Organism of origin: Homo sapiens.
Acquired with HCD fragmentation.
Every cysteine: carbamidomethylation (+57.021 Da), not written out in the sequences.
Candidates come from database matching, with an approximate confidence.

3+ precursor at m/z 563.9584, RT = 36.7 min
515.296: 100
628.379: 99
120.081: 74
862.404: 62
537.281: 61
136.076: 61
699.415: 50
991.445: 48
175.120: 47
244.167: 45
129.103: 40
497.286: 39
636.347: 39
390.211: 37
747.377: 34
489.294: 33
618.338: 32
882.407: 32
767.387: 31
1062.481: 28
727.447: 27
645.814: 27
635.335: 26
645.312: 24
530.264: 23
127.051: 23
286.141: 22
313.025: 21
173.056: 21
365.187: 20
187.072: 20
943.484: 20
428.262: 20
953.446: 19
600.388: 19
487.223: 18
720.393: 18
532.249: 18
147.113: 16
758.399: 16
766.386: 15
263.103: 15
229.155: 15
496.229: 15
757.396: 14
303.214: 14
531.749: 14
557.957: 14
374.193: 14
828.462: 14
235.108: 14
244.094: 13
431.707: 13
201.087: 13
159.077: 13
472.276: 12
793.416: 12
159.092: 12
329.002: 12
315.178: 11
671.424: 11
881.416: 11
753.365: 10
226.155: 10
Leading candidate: KN(+0.98)AISIAEDEEWKR (prob. 80%) / KNAISIAEDEEWKR via the M+1 peak (prob. 10%)
The extra dalton could be deamidation or an isotope peak.
Protein match: Cytochrome P450 3A7 (CYP3A7, P24462); Observed mass: 1688.853 Da
Peak identities for the first candidate:
- y1, 175.120
- y2, 303.214
- y3, 489.294
- y4, 618.338
- y5, 747.377
- y5^2+, 374.193
- y6, 862.404
- y6^2+, 431.707
- y7, 991.445
- y7^2+, 496.229
- y8, 1062.481
- y8^2+, 531.749
- b7, 699.415
- b8, 828.462
- b9, 943.484
- y3-17, 472.276
- y5-18^2+, 365.187
- y7-18^2+, 487.223
- parent-18^3+, 557.957
- imm(W), 159.092
- y8^2+ isotope, 532.249